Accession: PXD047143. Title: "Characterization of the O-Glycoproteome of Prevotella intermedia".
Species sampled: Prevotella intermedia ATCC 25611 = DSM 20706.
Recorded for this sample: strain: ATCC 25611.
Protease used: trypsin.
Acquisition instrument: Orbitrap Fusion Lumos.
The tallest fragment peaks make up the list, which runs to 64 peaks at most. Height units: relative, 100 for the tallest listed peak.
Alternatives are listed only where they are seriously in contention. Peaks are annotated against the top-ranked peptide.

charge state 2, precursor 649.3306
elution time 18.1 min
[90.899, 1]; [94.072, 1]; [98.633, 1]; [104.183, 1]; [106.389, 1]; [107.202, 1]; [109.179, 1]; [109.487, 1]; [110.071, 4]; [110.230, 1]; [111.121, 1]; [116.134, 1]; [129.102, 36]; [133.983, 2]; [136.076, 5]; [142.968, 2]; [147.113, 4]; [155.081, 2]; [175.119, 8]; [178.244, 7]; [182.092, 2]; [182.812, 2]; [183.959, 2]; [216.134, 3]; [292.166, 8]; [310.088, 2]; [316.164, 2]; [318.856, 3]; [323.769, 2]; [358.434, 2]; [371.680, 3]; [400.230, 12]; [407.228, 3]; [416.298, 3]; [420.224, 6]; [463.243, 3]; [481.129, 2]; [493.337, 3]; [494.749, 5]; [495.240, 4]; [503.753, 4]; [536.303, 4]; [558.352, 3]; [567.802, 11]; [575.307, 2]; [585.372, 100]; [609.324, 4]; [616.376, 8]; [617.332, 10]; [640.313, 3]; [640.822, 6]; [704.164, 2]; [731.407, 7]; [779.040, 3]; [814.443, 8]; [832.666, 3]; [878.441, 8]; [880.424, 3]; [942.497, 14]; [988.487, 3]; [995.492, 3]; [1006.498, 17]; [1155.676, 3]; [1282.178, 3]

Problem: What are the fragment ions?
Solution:
  175.119 y1
  416.298 y3
  616.376 y5
  731.407 y6
  878.441 y7
  1006.498 y8
  503.753 y8++
  567.802 y9++
  292.166 b2
  420.224 b3
  814.443 y7-CH4SO
  942.497 y8-CH4SO
  988.487 y8-H2O
  494.749 y8-H2O++
  495.240 y8-NH3++
  617.332 p-CH4SO++
  640.822 p-NH3++
  136.076 imm Y

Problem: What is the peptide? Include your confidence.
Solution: YKQM(ox)DAELKR 99%

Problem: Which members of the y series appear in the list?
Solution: y1, y3, y5, y6, y7, y8 and y9.

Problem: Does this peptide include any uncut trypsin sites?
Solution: Yes, 2: after K2 and K9.

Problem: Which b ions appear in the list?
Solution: b2 and b3.